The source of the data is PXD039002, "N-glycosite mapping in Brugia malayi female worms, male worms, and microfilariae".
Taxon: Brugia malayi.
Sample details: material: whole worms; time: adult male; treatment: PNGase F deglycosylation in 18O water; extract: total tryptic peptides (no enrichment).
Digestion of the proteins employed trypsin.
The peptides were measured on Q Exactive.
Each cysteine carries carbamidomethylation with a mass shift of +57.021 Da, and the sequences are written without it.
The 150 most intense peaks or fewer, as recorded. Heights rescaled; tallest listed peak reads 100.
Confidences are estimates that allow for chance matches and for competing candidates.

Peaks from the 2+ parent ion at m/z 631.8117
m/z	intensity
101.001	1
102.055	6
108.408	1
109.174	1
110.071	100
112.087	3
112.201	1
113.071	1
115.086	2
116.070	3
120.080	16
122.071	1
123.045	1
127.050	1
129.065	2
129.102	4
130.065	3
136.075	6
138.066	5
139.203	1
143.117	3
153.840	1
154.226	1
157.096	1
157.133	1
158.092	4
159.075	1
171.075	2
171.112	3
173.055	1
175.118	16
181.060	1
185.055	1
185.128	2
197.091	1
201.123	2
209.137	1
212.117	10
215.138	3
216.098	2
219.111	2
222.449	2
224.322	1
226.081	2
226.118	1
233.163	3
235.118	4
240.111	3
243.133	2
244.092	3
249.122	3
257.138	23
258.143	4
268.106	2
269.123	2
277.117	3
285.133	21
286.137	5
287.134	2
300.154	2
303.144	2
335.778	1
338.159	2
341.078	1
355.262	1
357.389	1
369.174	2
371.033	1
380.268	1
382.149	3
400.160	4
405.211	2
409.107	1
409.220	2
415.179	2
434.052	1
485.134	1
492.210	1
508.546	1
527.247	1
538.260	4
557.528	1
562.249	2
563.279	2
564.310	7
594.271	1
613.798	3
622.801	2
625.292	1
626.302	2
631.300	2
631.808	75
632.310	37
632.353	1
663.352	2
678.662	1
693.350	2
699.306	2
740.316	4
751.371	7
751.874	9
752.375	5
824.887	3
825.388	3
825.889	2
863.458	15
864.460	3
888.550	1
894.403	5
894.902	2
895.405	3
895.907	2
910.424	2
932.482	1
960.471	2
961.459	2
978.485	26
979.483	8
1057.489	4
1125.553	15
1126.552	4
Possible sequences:
#1 HFN[+0.9840]GIEFIER (0.99)
Modifications: deamidation on N3; Elemental formula: C58H83N15O17; Monoisotopic mass: 1261.6091 Da; Error: -0.2 ppm; Matched intensity: 70%; Observed mass: 1261.609 Da; Order not shown by the fragments: G4-I5, F7-E9
Annotation: 102.06 [imm(E)], 110.07 [imm(H)], 112.09 [imm(R-NH3)], 120.08 [imm(F)], 143.12 [GI-CO internal], 158.09 [y(1)-NH3], 171.11 [GI internal], 173.06 [N[+0.9840]G internal], 175.12 [y(1)], 215.14 [IE-CO internal], 243.13 [IE internal], 249.12 [EF-CO internal], 257.14 [a(2)], 258.14 [a(2) 13C], 277.12 [EF internal], 285.13 [b(2)], 286.14 [N[+0.9840]GI internal], 287.13 [y(2)-NH3], 300.15 [GIE internal], 382.15 [b(3)-H2O], 400.16 [b(3)], 415.18 [b(7)-NH3^2+], 563.28 [y(9)^2+], 564.31 [y(4)], 622.80 [precursor-H2O^2+], 631.81 [precursor^2+], 632.31 [precursor^2+ 13C], 693.35 [y(5)], 699.31 [b(6)], 863.46 [y(7)], 864.46 [y(7) 13C], 960.47 [y(8)-H2O], 961.46 [y(8)-NH3], 978.49 [y(8)], 979.48 [y(8) 13C], 1125.55 [y(9)], 1126.55 [y(9) 13C]